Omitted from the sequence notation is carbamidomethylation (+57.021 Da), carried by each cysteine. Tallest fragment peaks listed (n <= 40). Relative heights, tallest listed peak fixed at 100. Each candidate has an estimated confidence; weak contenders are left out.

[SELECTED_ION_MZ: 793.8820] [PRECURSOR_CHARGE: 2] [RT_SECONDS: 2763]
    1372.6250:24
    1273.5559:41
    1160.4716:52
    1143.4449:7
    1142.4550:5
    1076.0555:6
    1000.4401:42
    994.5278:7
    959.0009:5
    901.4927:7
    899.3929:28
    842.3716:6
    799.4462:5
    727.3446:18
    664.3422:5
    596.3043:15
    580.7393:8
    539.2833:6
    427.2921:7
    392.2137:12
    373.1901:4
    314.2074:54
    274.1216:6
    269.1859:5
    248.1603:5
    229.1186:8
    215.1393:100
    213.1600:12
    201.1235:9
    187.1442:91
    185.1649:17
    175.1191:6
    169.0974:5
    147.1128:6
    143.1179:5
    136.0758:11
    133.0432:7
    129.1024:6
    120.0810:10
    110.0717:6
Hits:
1. TIVLCTGDMGFGSTK (confident, 99%)
Formula: C67H111N17O23S2 | Precursor neutral mass: 1585.749 Da | Residues whose order the peaks leave open: T1-I2, G12-S13
Annotation:
immonium F	120.08
y1-H2O	129.10
immonium C(cam)	133.04
y1	147.11
int(IV-CO)	185.16
a2	187.14
int(IV)	213.16
b2	215.14
y2	248.16
int(LC)	274.12
b3	314.21
int(VLC)	373.19
y4	392.21
b4	427.29
y5	539.28
y11^2	580.74
y6	596.30
y7	727.34
y8	842.37
y9	899.39
y10	1000.44
y11-H2O	1142.46
y11-NH3	1143.44
y11	1160.47
y12	1273.56
y13	1372.63

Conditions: The biological source of the sample is Cupriavidus necator H16. The digestion used trypsin. The measurements used Q Exactive HF as the mass spectrometer and HCD for fragmentation.